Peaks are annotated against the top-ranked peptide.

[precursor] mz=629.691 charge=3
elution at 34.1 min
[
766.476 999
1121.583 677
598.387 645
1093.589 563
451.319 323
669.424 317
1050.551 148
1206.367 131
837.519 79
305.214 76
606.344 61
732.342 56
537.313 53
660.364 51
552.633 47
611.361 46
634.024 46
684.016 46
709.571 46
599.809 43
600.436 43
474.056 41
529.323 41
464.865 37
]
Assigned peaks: 451.319 (y1 +K[TMTpro]); 598.387 (y2 +F); 669.424 (y3 +A); 766.476 (y4 +P); 837.519 (y5 +A); 1050.551 (b7); 1121.583 (b8 +A); 660.364 (b3-NH3); 1093.589 (a8); 305.214 (tag ion)
Proposed peptide: [TMTpro]-RSESQGTAPAFK[TMTpro]
P(correct): 90%
Molecular formula: C70[13C]14H137N19[15N]4O25
Calculated monoisotopic mass: 1886.0507 Da
Intensity explained: 84%
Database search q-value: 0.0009
Protein's organism: Homo sapiens

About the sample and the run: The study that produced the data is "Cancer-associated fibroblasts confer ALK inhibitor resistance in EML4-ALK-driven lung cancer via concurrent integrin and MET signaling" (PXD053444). The sample was prepared from Homo sapiens. Experimental condition: run type: fraction series; extract: whole proteome (no phospho-enrichment); tmt channels: vehicle (DMSO) or ALK inhibitor (AL1), monoculture or coculture with fibroblasts, 4 replicates each; fraction: 15. The peptides result from digestion with trypsin. The mass spectrometer was Q Exactive.